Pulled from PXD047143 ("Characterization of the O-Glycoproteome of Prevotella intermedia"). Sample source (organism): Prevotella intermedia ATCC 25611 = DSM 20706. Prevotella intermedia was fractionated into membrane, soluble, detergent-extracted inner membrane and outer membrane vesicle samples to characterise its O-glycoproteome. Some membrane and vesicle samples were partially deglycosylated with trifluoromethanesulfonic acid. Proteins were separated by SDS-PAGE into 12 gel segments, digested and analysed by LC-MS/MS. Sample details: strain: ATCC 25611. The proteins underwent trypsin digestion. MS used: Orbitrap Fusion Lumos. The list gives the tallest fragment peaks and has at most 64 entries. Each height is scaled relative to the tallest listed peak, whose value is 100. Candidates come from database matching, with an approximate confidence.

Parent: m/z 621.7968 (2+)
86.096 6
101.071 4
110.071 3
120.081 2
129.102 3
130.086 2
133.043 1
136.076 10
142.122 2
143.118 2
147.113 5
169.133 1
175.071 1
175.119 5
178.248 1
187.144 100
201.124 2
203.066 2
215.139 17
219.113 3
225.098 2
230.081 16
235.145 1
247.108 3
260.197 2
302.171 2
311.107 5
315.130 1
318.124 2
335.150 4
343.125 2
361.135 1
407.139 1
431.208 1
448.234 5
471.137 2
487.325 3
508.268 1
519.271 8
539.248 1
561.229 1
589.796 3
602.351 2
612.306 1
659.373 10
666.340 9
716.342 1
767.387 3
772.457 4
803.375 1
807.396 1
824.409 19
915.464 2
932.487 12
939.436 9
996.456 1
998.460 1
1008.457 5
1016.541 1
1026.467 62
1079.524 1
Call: YM[Oxidation]C[Carbamidomethyl]LGS[Formyl]NLLK
Confidence: 90%
Competing matches: nothing close
Formula: C53H87N13O17S2; Precursor mass error: +0.5 ppm; Bond coverage: 8 of 9; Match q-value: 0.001; Protein match: Arylsulfatase (CUB97_01785, A0A2M8M7D6); Taxon: Prevotella intermedia; Precursor neutral mass: 1241.579 Da
Peak annotations:
- 86.096: imm L/I
- 129.102: y1-H2O
- 130.086: y1-NH3
- 133.043: imm C(cam)
- 136.076: imm Y
- 147.113: y1
- 247.108: b2-CH4SO
- 260.197: y2
- 311.107: b2
- 407.139: b3-CH4SO
- 471.137: b3
- 487.325: y4
- 589.796: prec-CH4SO 2+
- 602.351: y5
- 659.373: y6
- 772.457: y7
- 915.464: y8-NH3
- 932.487: y8
- 1079.524: y9